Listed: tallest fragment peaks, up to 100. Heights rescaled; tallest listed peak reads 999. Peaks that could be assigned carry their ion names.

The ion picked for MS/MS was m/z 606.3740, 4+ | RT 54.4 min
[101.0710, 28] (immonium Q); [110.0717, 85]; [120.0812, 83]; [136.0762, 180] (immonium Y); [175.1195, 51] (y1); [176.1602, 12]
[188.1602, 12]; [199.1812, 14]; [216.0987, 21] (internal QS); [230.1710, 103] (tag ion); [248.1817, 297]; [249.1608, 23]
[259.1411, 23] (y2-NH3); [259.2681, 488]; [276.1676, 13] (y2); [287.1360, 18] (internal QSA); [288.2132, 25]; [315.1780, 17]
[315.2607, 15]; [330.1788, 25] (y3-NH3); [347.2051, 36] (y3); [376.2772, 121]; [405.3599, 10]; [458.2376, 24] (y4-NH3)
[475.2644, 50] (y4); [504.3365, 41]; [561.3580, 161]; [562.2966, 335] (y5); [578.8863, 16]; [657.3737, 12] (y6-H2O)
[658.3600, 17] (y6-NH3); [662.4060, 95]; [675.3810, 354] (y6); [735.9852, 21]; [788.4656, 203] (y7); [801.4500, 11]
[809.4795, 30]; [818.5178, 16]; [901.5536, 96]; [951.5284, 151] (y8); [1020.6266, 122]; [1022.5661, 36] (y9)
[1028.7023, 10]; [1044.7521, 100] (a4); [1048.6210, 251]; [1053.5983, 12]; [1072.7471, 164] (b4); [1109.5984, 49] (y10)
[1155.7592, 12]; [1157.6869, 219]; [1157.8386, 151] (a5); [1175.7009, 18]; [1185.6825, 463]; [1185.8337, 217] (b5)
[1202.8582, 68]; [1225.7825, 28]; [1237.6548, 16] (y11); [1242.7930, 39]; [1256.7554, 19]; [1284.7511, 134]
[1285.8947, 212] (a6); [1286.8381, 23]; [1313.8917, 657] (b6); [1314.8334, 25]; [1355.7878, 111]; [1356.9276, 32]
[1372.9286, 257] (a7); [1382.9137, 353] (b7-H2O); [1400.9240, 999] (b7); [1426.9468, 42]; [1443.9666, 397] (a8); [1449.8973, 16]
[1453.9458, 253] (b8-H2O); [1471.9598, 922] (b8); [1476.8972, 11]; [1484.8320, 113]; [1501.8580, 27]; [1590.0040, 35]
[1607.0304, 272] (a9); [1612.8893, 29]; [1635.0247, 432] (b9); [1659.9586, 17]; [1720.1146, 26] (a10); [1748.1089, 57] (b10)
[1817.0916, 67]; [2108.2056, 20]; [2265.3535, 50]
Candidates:
- [TMT6plex]-K[TMT6plex]K[TMT6plex]GALQSAYLLSQATR (high, 99%)
Formula: C100[13C]12H191N26[15N]3O29 | Precursor mass error: -0.3 ppm | Intensity explained: 66% | Cleavages seen: 12 of 15 | Source protein: Protein-glutamine gamma-glutamyltransferase (tgl, P40746) | Taxon: Bacillus subtilis | Neutral mass: 2421.467 Da | Order not fixed by the main ion series: K1-A4

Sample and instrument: organism=Bacillus subtilis PY79. Experimental condition: strain: PY79; material: mature spores; extract: high pH reversed-phase peptide fraction; fraction: 8. Protease: trypsin. Acquisition instrument: Orbitrap Fusion.